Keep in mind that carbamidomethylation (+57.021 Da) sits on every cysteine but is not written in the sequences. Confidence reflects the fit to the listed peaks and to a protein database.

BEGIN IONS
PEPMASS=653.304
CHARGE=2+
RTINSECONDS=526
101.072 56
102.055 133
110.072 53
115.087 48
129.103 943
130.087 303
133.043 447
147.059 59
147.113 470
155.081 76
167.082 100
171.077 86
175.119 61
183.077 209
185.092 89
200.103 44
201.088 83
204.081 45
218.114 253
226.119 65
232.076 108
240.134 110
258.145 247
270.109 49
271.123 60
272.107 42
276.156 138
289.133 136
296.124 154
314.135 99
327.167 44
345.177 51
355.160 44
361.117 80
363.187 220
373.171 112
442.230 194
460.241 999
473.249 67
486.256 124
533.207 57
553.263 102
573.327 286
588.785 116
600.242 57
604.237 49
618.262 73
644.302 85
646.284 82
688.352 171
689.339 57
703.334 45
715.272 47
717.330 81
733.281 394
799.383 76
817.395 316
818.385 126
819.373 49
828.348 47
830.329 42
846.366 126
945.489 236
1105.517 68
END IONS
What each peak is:
* 147.113 = y1 +K
* 276.156 = y2 +E
* 363.187 = y3 +S
* 460.241 = y4 +P
* 573.327 = y5 +I
* 688.352 = y6 +D
* 817.395 = y7 +E
* 945.489 = y8 +K
* 473.249 = y8²⁺
* 1105.517 = y9 +C
* 553.263 = y9²⁺
* 588.785 = y10²⁺ +A
* 201.088 = b2 +(+42.01)-SA
* 361.117 = b3 +C
* 618.262 = b5 +KE
* 733.281 = b6 +D
* 846.366 = b7 +I
* 129.103 = y1-H2O
* 130.087 = y1-NH3
* 258.145 = y2-H2O
* 345.177 = y3-H2O
* 442.230 = y4-H2O
* 799.383 = y7-H2O
* 183.077 = b2-H2O
* 600.242 = b5-H2O
* 715.272 = b6-H2O
* 828.348 = b7-H2O
* 102.055 = a1
* 644.302 = p-H2O²⁺
* 167.082 = internal-PS-H2O
* 185.092 = internal-PS
* 204.081 = internal-AC-CO
* 232.076 = internal-AC
* 289.133 = internal-CK
* 296.124 = internal-PSE-H2O
* 314.135 = internal-PSE
* 355.160 = internal-KED-H2O
* 373.171 = internal-KED
* 486.256 = internal-KEDI
* 533.207 = internal-CKED
* 133.043 = immonium C(cam)
Peptide call: (+42.01)-SACKEDIPSEK 0.99
Mods: acetylation on the N-terminus
Explained intensity: 83%
Backbone bonds with an ion: 10 of 10
From protein: Astrocytic phosphoprotein PEA-15 (PEA15, Q15121)
Organism: Homo sapiens
Order not shown by the fragments: none

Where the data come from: Species sampled: Homo sapiens. The sample: run type: fraction series; material: post-mortem brain tissue; clinical group: dementia; fraction: ERLIC fraction 10. Digestion: trypsin. These are HCD spectra.